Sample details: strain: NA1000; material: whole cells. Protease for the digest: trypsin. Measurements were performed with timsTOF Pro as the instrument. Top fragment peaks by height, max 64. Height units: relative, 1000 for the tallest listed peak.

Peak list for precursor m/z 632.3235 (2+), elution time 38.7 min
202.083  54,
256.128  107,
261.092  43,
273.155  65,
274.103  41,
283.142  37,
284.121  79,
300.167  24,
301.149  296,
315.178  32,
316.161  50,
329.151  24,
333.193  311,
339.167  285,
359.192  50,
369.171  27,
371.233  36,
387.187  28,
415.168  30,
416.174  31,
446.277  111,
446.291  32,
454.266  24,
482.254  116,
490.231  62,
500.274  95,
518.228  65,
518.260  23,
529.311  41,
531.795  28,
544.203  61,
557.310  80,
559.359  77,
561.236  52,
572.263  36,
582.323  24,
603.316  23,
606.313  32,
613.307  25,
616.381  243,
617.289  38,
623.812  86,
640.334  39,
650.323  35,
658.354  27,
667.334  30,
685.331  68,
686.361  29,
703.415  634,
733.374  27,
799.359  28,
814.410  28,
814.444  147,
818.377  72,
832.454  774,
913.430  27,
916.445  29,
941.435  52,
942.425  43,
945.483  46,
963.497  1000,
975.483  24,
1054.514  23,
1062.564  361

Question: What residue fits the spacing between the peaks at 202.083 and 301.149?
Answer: Spacing 99.066 -> valine (V), residue mass 99.068.

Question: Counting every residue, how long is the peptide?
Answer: It has 11 residues.

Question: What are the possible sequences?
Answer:
  SNVMESGLLWK (secure)

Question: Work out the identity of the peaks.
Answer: 963.497 is y8; 832.454 is y7; 703.415 is y6; 1062.564 is y9; 333.193 is y2; 301.149 is b3; 616.381 is y5; 814.444 is y7-H2O; 482.254 is y8 2+; 446.277 is y3; 623.812 is precursor-NH3 2+; 284.121 is b3-NH3; 559.359 is y4; 818.377 is b8; 273.155 is a3; 544.203 is b5-NH3; 202.083 is b2; 561.236 is b5; 316.161 is y2-NH3; 945.483 is y8-H2O; 261.092 is internal ME; 274.103 is internal ESG; 283.142 is b3-H2O; 415.168 is b4-NH3; 531.795 is y9 2+; 387.187 is internal ESGL; 913.430 is b9-H2O

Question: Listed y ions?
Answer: y2, y3, y4, y5, y6, y7, y8 and y9.

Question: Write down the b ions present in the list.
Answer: b2, b3, b5 and b8.